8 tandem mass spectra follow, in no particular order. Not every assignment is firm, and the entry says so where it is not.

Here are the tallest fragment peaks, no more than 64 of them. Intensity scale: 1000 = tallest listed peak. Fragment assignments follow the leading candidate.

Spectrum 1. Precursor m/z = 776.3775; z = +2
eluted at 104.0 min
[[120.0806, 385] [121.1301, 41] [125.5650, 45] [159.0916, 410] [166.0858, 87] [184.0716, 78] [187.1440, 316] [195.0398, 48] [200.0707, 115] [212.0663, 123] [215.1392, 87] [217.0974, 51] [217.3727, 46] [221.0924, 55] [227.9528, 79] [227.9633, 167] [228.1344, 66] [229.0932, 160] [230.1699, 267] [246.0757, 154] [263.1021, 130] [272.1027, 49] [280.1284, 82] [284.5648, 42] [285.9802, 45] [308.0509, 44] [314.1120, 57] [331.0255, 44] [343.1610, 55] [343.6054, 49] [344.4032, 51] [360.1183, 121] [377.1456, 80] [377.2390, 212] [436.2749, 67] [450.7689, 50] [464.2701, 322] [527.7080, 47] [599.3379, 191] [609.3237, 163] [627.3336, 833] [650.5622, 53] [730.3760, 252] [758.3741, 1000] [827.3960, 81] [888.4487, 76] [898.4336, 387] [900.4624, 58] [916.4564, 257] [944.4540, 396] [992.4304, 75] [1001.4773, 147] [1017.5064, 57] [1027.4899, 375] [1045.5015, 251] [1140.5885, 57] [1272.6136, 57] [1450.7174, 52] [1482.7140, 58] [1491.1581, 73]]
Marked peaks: {"y1 +F": 166.0858, "y2 +N": 280.1284, "b1 +(+229.16)-F": 377.2390, "b2 +S": 464.2701, "b3 +Y": 627.3336, "b4 +M": 758.3741, "b5 +W": 944.4540, "b6 +T": 1045.5015, "y2-NH3": 263.1021, "y3-NH3": 377.1456, "b3-H2O": 609.3237, "b6-H2O": 1027.4899, "a2": 436.2749, "a3": 599.3379, "a4": 730.3760, "a5": 916.4564, "a6": 1017.5064, "int. TI-CO": 187.1440, "int. TI": 215.1392, "int. IN": 228.1344, "int. NN": 229.0932, "imm(F)": 120.0806, "imm(W)": 159.0916, "tag ion": 230.1699}
Leading candidate: (+229.16)-FSYMWTINNF
Probability: 99%

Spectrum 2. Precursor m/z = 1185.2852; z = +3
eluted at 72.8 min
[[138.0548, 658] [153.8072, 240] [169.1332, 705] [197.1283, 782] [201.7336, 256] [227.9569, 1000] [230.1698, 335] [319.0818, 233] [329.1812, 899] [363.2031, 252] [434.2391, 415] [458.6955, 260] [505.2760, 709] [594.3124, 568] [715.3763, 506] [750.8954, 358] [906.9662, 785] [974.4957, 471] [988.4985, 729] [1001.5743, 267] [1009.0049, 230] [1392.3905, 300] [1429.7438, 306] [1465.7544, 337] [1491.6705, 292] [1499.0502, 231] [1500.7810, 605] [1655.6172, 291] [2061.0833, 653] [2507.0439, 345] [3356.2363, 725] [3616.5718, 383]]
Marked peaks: {"y3 +PVN": 329.1812, "y15": 1465.7544, "b10++": 594.3124, "b12 +LE": 1429.7438, "b12++": 715.3763, "b13 +A": 1500.7810, "b13++": 750.8954, "b17++": 906.9662, "b18++ +Y": 988.4985, "int. PPPA": 363.2031, "int. PPPAA": 434.2391, "int. PPPAAA": 505.2760, "tag ion": 230.1698}
Leading candidate: (+229.16)-RPSSGSVSAELEAPSAGYIPPPAAAPSATYLPVN
Probability: 60%

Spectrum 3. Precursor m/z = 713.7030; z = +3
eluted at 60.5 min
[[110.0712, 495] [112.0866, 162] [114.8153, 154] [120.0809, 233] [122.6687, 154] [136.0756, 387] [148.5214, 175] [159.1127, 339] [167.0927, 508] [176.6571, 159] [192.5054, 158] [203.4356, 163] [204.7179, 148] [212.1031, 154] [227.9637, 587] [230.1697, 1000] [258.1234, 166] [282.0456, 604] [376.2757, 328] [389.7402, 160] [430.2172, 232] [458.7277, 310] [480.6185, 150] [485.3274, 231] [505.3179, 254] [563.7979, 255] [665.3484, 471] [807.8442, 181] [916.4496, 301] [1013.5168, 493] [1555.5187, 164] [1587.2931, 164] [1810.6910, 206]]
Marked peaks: {"y1 +K(+229.16)": 376.2757, "y2 +E": 505.3179, "y3 +C(+57.02)": 665.3484, "y4++ +H(+57.02)": 430.2172, "y5 +G": 916.4496, "y5++": 458.7277, "y7++ +PI": 563.7979, "b3 +(+229.16)-GVV": 485.3274, "b7": 1013.5168, "imm(H)": 110.0712, "imm(Y)": 136.0756, "tag ion": 230.1697}
Leading candidate: (+229.16)-GVVYSYDPIGH(+57.02)C(+57.02)EK(+229.16)
Probability: 90%

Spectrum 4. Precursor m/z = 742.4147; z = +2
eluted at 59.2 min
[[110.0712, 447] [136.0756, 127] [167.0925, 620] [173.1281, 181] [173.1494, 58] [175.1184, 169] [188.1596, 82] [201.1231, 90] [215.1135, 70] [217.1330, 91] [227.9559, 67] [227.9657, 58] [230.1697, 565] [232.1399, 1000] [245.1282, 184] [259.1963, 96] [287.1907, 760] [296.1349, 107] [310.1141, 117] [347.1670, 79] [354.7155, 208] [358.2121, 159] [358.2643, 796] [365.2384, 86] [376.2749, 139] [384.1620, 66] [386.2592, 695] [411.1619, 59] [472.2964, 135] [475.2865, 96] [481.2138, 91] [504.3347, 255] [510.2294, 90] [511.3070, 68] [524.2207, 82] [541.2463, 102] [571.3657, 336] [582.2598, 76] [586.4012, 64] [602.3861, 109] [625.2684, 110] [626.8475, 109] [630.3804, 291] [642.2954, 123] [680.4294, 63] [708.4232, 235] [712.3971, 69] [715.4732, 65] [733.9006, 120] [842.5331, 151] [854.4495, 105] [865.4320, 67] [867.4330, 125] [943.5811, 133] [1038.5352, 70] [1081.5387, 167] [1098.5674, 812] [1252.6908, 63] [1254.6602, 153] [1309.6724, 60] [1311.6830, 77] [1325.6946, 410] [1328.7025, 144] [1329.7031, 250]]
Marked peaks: {"y1 +R": 175.1184, "y2 +G": 232.1399, "y3 +D": 347.1670, "y4 +H(+57.02)": 541.2463, "y5 +T": 642.2954, "y7 +LV": 854.4495, "y9 +PF": 1098.5674, "b1 +(+229.16)-G": 287.1907, "b2 +V": 386.2592, "b4 +PF": 630.3804, "b6 +LV": 842.5331, "b7 +T": 943.5811, "b9 +H(+57.02)D": 1252.6908, "b9++": 626.8475, "y2-NH3": 215.1135, "y4-NH3": 524.2207, "y5-NH3": 625.2684, "y9-NH3": 1081.5387, "a1": 259.1963, "a2": 358.2643, "a4": 602.3861, "precursor-NH3++": 733.9006, "int. VT-CO": 173.1281, "int. VT": 201.1231, "int. PF-CO": 217.1330, "int. PF": 245.1282, "int. TH(+57.02)": 296.1349, "int. H(+57.02)D": 310.1141, "int. PFL": 358.2121, "int. TH(+57.02)D": 411.1619, "int. VTH(+57.02)D": 510.2294, "imm(H)": 110.0712, "tag ion": 230.1697}
Leading candidate: (+229.16)-GVPFLVTH(+57.02)DGR
Probability: 75%

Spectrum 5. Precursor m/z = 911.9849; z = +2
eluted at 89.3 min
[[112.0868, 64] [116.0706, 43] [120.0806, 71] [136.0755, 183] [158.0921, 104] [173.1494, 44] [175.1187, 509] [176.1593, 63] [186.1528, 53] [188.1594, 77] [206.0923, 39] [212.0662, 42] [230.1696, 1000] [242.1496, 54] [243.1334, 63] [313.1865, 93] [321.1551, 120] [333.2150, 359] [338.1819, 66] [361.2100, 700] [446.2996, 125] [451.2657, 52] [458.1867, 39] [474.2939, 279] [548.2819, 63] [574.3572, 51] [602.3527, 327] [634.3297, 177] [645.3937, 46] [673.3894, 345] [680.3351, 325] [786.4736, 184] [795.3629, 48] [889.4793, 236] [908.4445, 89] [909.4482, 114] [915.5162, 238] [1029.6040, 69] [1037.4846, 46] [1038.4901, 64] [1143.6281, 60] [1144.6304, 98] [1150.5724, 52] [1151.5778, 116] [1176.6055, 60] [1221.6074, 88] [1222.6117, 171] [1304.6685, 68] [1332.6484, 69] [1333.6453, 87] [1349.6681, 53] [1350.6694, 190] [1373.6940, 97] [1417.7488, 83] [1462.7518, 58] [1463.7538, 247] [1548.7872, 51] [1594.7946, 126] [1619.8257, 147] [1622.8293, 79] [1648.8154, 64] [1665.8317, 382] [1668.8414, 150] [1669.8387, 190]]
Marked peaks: {"y1 +R": 175.1187, "y2 +Y": 338.1819, "y3 +L": 451.2657, "y5 +S(+27.99)N": 680.3351, "y6 +D": 795.3629, "y7 +L": 908.4445, "y8 +E": 1037.4846, "y9 +L": 1150.5724, "y10 +A": 1221.6074, "y11 +Q": 1349.6681, "y12 +I": 1462.7518, "b1 +(+229.16)-M": 361.2100, "b2 +I": 474.2939, "b3 +Q": 602.3527, "b4 +A": 673.3894, "b5 +L": 786.4736, "b6 +E": 915.5162, "b8 +LD": 1143.6281, "y1-NH3": 158.0921, "y2-NH3": 321.1551, "y4-NH3": 548.2819, "y11-NH3": 1332.6484, "a1": 333.2150, "a2": 446.2996, "a3": 574.3572, "a4": 645.3937, "int. IQ": 242.1496, "int. LE": 243.1334, "int. IQA": 313.1865, "int. LDS(+27.99)N": 458.1867, "imm(R-NH3)": 112.0868, "imm(Y)": 136.0755, "tag ion": 230.1696, "y11-NH3 isotope": 1333.6453}
Leading candidate: (+229.16)-MIQALELDS(+27.99)NLYR
Probability: 90%

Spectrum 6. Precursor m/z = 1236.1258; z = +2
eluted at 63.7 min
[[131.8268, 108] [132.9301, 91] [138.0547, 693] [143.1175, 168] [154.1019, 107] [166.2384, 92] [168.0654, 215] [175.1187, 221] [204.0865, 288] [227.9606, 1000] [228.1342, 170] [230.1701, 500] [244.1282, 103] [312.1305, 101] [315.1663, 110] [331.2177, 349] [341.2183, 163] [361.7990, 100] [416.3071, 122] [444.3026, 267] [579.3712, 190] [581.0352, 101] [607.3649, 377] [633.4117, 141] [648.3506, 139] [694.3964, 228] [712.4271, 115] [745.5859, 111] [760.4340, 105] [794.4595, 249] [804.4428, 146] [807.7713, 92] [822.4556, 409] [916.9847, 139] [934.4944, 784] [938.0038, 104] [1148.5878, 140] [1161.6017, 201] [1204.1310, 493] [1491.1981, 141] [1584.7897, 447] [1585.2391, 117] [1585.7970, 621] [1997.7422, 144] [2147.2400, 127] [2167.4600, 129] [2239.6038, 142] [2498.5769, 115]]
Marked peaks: {"y1 +R": 175.1187, "y7": 760.4340, "y9 +SS": 934.4944, "y11 +VD": 1148.5878, "b1 +(+229.16)-T": 331.2177, "b2 +L": 444.3026, "b3 +Y": 607.3649, "b4 +S": 694.3964, "b5 +Q": 822.4556, "y15-CH4SO": 1584.7897, "b5-H2O": 804.4428, "a2": 416.3071, "a3": 579.3712, "a5": 794.4595, "tag ion": 230.1701, "y15-CH4SO isotope": 1585.7970}
Leading candidate: (+229.16)-TLYSQPM(+15.99)QQVDSSISQGLSR picked at isotope +1
Probability: 85%

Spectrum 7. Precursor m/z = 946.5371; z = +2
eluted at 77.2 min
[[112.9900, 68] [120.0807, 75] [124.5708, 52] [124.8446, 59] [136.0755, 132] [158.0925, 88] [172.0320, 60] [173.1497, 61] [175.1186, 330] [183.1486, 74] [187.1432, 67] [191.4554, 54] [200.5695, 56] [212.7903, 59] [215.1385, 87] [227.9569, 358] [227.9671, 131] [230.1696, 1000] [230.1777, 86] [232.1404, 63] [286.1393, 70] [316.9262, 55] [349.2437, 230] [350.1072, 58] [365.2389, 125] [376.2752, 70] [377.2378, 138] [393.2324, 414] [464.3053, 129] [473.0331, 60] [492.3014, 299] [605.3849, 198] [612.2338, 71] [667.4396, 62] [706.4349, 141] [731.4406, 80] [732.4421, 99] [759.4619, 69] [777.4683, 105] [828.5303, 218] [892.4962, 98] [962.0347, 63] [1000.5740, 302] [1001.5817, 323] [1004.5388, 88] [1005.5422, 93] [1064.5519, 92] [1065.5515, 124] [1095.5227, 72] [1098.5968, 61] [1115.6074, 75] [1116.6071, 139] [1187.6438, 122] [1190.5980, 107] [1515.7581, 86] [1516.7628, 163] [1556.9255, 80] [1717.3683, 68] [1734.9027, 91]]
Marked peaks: {"y1 +R": 175.1186, "y7": 828.5303, "y9 +GD": 1000.5740, "y10 +N(+0.98)": 1115.6074, "b1 +(+229.16)-Y": 393.2324, "b2 +V": 492.3014, "b3 +L": 605.3849, "b4 +T": 706.4349, "b5 +A": 777.4683, "b6 +N(+0.98)": 892.4962, "b8 +GD": 1064.5519, "y1-NH3": 158.0925, "b5-H2O": 759.4619, "a1": 365.2389, "a2": 464.3053, "int. GDL": 286.1393, "imm(Y)": 136.0755, "tag ion": 230.1696, "y9 isotope": 1001.5817}
Leading candidate: (+229.16)-YVLTAN(+0.98)GDLTIVQVR
Probability: 99%

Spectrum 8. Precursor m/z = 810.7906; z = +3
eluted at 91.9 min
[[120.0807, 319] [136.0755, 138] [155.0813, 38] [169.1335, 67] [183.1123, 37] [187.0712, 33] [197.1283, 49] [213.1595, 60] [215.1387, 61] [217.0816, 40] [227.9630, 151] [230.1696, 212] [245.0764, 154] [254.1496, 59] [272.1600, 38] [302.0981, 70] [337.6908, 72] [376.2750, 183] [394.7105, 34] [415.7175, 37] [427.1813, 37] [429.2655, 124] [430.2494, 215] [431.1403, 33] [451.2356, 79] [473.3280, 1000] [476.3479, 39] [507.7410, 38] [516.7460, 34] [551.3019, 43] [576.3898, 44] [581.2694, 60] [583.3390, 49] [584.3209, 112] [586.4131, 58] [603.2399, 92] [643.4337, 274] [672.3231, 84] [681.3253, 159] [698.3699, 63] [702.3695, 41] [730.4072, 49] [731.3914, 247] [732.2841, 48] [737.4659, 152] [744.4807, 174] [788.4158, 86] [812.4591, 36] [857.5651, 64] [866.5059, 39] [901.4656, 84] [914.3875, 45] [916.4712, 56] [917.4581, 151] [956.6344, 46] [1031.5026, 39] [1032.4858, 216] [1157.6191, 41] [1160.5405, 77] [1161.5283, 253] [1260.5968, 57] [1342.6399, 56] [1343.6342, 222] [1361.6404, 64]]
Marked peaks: {"y1 +K(+229.16)": 376.2750, "y2 +P": 473.3280, "y3 +L": 586.4131, "y4 +G": 643.4337, "y5 +T": 744.4807, "y6 +L": 857.5651, "y7 +V": 956.6344, "b2 +(+229.16)-AQ(+0.98)": 430.2494, "b4 +PG": 584.3209, "b5 +F": 731.3914, "b6 +G": 788.4158, "b7 +E": 917.4581, "b8 +D": 1032.4858, "b9 +E": 1161.5283, "b10 +V": 1260.5968, "b11 +T": 1361.6404, "b11-H2O": 1343.6342, "int. PG": 155.0813, "int. GE": 187.0712, "int. TI-H2O": 197.1283, "int. IV": 213.1595, "int. TI": 215.1387, "int. ED-CO": 217.0816, "int. ED": 245.0764, "int. LTG-H2O": 254.1496, "int. LTG": 272.1600, "int. GED": 302.0981, "int. GEDE": 431.1403, "int. PGFGED": 603.2399, "imm(F)": 120.0807, "tag ion": 230.1696}
Leading candidate: (+229.16)-AQ(+0.98)PGFGEDEVTIVLTGLPK(+229.16)
Probability: 90%

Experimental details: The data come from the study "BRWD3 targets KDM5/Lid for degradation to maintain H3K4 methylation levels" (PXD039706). Sample from Drosophila melanogaster. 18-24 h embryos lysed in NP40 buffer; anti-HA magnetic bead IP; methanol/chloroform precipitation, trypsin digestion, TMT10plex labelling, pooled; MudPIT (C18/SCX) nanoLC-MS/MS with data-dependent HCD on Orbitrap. Conditions of this sample: material: embryos; time: 18-24 h after egg laying; extract: anti-HA immunoprecipitation; mixed conditions: BRWD3-HA IP and Oregon-R control IP, 3 replicates each. Digest: trypsin. Mass spectrometer: Orbitrap Fusion. Fragmentation method: HCD.